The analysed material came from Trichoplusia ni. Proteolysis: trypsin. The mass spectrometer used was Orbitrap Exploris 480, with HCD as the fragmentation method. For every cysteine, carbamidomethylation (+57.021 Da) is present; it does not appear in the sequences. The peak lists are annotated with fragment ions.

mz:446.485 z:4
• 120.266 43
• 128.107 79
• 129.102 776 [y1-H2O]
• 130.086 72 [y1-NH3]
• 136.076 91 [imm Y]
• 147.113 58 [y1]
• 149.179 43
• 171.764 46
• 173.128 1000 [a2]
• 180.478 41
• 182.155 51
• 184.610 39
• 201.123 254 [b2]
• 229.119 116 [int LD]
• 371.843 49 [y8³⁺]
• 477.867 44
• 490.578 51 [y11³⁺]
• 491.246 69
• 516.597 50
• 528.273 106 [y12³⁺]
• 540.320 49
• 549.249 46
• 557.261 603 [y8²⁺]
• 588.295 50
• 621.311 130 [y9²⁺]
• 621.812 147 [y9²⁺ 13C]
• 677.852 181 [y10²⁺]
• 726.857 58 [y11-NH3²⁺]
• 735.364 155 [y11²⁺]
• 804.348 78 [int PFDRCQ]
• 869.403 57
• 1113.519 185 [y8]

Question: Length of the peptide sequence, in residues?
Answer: The peptide has 14 residues.

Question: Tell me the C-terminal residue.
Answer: Lysine (K).

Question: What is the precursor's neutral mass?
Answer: 1781.911 Da. Working: subtract the proton mass 1.00728 from the m/z, then multiply by 4.

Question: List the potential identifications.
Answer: SILDIKPFDRCQYK (prob. 99%)

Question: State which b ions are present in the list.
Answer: b2.

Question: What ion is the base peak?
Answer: m/z 173.128 represents a2, namely the first 2 residues (SI), charge 1+, minus CO.